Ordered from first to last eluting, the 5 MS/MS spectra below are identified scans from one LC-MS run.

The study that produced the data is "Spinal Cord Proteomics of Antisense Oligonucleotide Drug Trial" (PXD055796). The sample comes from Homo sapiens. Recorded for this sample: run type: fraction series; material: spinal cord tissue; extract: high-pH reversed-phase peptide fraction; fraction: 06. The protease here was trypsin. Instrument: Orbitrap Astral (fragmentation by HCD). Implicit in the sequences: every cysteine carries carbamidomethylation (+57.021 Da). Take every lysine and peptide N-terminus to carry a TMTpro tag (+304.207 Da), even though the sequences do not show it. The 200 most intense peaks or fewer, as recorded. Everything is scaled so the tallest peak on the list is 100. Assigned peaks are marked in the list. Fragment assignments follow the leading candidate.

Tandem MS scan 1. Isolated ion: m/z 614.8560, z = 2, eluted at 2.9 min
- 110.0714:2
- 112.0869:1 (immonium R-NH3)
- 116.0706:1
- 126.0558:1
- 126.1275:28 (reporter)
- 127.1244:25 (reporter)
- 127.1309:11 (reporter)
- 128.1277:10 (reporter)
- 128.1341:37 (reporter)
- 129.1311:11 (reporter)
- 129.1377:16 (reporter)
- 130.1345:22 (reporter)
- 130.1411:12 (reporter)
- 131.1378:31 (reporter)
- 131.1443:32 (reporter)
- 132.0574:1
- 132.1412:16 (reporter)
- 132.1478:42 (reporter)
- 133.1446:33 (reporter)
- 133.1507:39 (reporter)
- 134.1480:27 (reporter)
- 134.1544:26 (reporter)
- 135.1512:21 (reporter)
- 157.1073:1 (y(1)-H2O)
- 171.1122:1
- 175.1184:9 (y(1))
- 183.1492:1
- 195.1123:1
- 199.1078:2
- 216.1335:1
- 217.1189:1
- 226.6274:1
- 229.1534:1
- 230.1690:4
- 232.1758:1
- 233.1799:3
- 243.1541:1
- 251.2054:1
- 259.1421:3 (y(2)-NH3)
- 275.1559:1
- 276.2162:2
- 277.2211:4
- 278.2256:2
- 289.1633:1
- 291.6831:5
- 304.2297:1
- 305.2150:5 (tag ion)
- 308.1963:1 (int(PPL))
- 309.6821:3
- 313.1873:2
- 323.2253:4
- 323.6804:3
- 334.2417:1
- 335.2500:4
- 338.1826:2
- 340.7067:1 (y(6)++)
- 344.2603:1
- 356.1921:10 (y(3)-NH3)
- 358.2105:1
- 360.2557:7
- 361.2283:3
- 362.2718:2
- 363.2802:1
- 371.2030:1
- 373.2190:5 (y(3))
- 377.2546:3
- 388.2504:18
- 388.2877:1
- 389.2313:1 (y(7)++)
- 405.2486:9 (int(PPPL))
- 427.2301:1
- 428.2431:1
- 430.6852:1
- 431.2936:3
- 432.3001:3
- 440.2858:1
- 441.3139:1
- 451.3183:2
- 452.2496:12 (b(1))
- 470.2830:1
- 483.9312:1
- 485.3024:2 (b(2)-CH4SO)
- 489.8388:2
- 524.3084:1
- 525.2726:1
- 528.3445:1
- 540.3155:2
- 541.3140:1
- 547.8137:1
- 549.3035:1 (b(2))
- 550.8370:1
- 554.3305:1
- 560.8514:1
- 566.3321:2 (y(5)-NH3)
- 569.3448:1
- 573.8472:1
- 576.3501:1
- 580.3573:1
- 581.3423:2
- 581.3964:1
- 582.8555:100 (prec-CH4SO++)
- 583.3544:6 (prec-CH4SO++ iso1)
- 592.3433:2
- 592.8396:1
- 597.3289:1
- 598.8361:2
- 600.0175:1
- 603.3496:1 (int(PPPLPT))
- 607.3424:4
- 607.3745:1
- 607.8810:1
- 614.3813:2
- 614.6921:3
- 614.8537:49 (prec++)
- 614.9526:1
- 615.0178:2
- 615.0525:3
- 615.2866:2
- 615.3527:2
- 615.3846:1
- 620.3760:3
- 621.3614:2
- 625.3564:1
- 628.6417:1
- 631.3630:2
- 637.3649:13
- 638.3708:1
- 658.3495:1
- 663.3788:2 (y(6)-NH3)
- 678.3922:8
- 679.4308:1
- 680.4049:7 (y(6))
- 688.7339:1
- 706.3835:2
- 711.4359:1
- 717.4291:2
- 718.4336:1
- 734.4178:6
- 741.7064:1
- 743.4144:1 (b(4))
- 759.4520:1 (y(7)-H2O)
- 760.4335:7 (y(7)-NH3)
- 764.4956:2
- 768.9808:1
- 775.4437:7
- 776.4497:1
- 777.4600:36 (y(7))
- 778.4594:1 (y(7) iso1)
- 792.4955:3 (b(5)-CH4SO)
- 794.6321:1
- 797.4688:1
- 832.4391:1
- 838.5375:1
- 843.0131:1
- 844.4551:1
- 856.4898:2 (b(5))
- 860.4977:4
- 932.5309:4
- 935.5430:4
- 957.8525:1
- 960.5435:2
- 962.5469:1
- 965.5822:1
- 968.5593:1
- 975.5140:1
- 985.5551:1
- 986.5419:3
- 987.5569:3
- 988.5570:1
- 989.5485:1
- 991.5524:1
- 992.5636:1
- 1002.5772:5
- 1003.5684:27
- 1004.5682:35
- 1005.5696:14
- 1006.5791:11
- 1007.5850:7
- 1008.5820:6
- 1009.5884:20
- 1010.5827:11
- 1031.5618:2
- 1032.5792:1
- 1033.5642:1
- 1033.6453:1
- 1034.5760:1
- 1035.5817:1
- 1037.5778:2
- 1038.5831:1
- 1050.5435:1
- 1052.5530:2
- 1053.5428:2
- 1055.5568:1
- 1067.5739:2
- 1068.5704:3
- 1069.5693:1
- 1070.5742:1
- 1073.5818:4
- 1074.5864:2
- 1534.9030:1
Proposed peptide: M(ox)PPPLPTR
P(correct): 90%

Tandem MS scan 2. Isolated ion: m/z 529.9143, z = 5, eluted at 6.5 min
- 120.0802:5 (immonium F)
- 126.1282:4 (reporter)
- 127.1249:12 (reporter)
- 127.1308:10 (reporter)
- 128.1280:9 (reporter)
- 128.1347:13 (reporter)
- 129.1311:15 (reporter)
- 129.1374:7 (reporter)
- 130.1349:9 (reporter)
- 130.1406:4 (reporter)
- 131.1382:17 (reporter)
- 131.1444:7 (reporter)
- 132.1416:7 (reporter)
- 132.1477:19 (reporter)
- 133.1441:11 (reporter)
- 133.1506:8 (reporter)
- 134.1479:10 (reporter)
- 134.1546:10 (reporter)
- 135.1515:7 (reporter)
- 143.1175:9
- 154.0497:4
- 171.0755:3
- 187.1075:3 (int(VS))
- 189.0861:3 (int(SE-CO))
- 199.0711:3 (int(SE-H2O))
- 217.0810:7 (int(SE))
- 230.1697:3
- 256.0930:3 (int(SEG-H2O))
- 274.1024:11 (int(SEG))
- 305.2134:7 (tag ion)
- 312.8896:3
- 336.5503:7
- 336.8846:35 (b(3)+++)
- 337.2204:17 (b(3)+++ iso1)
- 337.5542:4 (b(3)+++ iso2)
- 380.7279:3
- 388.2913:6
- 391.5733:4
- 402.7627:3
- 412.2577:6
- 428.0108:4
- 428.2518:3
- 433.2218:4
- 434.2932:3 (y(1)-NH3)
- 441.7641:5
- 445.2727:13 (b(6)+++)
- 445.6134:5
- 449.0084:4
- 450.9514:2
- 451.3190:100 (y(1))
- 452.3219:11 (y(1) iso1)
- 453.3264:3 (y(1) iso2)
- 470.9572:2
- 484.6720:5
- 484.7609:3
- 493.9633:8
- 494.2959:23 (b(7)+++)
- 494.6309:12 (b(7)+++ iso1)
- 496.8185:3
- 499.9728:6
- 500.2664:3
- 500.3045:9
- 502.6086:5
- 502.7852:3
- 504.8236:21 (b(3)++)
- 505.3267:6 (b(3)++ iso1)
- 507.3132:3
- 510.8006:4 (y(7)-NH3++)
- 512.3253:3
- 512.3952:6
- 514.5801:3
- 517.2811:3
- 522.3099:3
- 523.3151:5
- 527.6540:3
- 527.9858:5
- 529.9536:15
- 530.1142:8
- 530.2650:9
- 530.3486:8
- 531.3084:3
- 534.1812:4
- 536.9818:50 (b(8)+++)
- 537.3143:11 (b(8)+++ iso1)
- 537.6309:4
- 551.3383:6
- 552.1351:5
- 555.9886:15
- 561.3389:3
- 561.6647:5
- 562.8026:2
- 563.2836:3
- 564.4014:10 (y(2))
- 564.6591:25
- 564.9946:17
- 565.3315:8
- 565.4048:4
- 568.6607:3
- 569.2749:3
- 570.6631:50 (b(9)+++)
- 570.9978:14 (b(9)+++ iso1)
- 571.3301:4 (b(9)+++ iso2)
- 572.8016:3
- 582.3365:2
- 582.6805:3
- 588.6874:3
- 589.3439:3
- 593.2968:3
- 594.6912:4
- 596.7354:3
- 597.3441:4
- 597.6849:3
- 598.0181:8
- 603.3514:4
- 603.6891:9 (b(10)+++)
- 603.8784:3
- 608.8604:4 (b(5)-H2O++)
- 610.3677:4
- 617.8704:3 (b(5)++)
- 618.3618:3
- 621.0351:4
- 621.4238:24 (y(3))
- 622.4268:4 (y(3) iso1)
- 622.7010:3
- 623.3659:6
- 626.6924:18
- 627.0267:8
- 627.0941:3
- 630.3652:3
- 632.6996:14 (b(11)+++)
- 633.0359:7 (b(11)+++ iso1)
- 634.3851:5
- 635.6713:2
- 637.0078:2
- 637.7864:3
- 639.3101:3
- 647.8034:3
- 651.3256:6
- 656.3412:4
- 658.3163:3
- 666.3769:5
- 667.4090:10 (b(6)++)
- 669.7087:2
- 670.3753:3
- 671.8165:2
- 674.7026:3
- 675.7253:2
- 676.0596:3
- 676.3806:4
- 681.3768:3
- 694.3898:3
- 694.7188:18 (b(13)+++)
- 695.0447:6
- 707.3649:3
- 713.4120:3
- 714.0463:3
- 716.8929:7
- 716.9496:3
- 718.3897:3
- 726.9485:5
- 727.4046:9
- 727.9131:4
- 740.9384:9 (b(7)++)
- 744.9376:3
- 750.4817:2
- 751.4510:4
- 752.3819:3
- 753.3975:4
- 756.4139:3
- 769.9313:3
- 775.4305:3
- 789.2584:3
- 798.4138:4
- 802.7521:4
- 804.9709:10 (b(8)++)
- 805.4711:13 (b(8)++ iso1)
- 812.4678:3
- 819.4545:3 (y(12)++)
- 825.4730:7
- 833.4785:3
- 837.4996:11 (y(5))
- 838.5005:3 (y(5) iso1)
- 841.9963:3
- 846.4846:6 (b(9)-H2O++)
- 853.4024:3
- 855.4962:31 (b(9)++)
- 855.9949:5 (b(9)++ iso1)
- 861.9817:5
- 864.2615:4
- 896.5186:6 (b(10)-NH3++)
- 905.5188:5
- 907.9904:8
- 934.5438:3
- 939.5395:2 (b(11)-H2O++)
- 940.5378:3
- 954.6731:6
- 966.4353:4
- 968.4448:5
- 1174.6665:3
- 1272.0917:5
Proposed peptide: RKDPEVFQTVSEGLK
P(correct): 99%

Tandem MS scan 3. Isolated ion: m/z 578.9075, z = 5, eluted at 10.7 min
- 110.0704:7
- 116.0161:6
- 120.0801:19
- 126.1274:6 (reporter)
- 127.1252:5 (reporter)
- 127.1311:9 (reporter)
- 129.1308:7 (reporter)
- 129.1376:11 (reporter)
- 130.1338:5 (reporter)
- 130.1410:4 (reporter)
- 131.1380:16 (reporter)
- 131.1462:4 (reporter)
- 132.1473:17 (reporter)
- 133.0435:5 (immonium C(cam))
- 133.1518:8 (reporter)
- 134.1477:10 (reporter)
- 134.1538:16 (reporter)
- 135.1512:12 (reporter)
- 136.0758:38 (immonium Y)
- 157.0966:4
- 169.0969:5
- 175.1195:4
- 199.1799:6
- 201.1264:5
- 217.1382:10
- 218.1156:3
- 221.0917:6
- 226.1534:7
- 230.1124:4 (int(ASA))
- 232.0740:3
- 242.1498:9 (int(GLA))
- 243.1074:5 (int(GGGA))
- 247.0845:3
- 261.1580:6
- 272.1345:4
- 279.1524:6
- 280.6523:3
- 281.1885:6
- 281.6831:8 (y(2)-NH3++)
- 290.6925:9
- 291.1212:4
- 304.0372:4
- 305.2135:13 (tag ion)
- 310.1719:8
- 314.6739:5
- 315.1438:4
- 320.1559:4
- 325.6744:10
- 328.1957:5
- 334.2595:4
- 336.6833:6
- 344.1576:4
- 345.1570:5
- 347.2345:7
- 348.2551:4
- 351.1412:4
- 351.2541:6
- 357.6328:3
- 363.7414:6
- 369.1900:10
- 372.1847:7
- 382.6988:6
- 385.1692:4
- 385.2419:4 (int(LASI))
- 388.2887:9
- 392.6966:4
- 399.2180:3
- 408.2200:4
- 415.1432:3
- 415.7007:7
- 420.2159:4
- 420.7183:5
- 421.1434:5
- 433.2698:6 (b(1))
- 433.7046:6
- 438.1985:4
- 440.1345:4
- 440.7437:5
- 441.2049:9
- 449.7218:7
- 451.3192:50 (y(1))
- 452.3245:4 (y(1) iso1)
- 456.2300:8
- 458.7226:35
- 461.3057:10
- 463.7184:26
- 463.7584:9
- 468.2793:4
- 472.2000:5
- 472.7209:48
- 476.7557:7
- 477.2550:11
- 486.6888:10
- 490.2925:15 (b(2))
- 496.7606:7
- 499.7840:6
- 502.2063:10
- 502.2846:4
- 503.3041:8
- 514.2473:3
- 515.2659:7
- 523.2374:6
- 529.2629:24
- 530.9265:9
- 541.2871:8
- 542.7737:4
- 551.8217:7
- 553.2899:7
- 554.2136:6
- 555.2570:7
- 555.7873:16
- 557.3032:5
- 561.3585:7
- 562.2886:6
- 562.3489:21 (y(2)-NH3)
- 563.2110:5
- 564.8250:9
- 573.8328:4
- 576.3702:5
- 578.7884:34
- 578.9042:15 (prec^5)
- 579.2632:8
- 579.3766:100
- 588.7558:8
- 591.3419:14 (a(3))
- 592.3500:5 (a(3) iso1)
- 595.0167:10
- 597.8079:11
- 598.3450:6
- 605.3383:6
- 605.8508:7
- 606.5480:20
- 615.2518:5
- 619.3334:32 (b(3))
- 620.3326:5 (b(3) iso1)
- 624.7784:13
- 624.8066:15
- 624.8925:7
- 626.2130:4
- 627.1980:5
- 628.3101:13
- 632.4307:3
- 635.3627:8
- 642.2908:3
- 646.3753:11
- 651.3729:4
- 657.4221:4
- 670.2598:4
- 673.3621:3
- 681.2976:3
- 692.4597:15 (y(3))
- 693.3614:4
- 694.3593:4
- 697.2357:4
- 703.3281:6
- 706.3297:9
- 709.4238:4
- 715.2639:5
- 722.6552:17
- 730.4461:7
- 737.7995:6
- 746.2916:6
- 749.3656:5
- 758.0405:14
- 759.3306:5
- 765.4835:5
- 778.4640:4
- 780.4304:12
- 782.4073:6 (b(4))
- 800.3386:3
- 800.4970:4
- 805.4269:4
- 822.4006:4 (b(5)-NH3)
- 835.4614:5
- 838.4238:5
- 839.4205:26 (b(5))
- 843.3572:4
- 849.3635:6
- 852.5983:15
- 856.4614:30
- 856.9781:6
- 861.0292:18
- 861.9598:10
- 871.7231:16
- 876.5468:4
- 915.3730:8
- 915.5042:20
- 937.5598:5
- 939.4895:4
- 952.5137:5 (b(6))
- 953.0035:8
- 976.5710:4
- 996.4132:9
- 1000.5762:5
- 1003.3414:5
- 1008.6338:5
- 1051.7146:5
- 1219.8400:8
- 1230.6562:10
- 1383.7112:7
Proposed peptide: QGEYGLASICNGGGGASAMLIQK
P(correct): 90%

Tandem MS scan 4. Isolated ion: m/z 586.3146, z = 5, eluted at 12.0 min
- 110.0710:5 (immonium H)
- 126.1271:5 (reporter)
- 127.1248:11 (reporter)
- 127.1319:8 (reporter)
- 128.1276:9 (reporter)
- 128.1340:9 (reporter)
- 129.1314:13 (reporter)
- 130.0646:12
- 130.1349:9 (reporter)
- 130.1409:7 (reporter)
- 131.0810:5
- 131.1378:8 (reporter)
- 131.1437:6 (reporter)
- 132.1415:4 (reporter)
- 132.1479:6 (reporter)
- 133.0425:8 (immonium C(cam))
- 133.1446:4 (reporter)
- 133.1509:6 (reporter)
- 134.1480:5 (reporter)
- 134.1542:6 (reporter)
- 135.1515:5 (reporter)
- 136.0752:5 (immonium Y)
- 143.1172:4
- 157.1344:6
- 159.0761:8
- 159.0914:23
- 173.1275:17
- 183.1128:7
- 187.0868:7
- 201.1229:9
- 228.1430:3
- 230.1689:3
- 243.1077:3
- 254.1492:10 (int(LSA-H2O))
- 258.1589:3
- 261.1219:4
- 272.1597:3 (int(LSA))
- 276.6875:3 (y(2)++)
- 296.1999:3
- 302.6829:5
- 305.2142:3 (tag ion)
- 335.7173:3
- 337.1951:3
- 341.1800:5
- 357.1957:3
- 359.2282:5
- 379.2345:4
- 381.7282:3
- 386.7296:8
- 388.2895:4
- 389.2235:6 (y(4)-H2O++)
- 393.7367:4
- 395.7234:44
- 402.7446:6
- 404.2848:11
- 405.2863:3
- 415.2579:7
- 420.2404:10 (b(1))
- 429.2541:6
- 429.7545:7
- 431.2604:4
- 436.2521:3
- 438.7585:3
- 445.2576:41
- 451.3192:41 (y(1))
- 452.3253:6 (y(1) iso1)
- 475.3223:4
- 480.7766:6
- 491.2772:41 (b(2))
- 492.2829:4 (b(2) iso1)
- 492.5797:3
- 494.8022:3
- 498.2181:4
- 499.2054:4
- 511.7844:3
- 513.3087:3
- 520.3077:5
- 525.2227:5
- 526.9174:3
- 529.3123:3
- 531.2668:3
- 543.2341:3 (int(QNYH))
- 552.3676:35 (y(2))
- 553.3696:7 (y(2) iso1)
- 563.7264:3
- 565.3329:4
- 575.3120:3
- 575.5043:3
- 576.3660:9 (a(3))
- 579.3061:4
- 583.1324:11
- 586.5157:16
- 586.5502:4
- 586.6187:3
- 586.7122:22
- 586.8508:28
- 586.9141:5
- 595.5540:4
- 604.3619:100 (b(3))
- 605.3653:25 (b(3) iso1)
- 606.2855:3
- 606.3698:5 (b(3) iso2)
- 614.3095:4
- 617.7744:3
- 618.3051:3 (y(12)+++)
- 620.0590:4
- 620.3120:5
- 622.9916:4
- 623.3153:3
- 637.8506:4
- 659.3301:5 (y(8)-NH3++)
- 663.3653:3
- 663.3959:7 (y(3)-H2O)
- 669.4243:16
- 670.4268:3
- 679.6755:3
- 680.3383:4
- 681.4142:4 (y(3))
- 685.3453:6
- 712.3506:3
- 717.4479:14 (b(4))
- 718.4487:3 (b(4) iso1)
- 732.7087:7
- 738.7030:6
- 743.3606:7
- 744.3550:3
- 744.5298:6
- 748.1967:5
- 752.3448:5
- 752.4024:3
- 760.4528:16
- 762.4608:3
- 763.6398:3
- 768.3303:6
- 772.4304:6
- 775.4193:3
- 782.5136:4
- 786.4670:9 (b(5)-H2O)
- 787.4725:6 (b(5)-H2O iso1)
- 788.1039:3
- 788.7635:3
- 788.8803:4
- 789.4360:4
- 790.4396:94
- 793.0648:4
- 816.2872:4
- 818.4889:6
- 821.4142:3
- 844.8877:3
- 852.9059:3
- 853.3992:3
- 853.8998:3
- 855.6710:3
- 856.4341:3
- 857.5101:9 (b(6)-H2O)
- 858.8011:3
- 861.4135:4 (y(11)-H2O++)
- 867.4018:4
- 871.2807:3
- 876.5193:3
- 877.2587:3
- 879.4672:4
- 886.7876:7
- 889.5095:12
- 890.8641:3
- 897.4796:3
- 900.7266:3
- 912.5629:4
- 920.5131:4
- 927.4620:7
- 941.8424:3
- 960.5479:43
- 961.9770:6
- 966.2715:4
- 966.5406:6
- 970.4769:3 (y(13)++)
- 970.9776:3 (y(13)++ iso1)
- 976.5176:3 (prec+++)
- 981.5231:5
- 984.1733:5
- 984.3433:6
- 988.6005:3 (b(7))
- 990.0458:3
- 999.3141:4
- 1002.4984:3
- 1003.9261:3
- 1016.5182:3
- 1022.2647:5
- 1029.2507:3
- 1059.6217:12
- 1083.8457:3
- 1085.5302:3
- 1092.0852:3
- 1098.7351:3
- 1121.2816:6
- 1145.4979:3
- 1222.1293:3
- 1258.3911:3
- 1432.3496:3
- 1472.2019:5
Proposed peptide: DALLSALSIQNYHLECNETK
P(correct): 90%

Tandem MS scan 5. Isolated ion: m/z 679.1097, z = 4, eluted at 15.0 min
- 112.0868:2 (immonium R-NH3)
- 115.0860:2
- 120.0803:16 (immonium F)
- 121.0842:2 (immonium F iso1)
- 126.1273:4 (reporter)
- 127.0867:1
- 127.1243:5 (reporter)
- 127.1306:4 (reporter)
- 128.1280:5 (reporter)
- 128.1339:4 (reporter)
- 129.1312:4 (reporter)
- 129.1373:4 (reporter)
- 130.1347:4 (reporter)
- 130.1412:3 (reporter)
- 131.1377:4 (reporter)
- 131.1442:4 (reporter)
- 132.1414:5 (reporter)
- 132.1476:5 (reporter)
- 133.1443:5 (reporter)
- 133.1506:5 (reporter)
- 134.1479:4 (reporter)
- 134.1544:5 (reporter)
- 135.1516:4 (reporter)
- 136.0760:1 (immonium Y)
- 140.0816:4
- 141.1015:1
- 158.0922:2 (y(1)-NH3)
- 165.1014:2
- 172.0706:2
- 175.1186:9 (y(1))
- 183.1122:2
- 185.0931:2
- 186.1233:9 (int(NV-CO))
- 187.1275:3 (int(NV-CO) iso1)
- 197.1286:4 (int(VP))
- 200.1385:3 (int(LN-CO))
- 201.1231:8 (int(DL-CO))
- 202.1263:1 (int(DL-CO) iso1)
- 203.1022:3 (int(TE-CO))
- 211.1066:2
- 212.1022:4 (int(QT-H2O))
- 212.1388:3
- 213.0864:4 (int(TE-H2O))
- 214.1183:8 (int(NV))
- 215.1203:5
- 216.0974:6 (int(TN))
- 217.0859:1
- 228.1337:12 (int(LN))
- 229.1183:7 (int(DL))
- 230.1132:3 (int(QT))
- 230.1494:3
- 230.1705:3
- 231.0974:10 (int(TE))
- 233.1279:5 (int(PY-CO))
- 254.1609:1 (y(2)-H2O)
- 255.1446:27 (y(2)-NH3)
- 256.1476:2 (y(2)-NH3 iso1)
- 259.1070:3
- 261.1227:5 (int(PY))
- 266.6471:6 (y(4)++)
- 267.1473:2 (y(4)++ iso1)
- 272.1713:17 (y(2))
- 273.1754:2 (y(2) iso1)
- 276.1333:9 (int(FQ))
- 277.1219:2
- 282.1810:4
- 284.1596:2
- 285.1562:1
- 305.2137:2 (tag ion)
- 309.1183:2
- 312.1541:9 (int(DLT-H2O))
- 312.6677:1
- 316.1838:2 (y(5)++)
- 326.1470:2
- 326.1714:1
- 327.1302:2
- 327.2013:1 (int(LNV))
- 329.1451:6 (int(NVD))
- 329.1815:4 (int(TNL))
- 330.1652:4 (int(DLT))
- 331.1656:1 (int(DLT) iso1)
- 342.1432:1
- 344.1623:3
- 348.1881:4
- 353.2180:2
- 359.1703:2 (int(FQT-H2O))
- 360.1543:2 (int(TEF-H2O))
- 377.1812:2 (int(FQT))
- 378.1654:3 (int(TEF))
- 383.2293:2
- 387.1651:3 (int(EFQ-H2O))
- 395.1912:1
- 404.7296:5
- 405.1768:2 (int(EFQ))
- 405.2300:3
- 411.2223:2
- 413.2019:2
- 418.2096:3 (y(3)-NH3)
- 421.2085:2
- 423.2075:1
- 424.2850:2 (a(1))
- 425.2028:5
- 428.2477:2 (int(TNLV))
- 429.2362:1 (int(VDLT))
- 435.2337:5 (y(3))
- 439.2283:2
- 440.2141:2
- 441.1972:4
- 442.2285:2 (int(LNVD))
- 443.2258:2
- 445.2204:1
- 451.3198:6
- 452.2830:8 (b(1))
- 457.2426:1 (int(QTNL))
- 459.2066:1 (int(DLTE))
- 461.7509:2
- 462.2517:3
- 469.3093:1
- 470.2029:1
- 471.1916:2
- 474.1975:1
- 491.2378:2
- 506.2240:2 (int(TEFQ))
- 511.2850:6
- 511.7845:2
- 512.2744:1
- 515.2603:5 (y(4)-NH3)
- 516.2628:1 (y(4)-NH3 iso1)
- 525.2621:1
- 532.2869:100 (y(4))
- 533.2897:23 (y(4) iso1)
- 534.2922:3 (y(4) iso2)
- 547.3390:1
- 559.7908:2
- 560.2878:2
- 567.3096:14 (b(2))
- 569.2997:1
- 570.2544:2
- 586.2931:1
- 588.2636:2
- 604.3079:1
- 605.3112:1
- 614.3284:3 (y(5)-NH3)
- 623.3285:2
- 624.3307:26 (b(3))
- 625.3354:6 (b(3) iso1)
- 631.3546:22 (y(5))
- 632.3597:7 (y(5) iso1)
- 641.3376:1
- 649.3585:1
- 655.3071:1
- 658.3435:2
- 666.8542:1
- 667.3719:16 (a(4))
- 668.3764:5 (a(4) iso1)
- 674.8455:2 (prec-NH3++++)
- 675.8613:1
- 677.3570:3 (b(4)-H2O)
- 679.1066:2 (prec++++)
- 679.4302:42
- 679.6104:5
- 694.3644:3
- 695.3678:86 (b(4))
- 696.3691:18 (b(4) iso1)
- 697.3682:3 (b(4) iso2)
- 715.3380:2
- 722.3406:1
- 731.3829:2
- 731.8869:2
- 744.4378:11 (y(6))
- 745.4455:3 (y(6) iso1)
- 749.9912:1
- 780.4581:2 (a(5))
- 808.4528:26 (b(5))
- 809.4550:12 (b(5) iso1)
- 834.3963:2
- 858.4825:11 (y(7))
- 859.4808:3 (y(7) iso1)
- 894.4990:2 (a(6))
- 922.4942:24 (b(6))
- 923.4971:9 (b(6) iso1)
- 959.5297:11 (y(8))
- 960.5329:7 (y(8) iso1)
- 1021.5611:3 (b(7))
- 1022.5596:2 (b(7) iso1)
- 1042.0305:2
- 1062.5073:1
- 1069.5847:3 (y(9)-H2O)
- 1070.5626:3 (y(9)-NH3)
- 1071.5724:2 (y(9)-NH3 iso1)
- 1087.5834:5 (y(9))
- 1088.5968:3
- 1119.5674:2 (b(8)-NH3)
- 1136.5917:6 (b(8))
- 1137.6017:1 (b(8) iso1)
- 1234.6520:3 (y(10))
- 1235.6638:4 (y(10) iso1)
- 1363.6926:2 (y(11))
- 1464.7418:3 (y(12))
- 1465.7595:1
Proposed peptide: FDGALNVDLTEFQTNLVPYPR
P(correct): 99%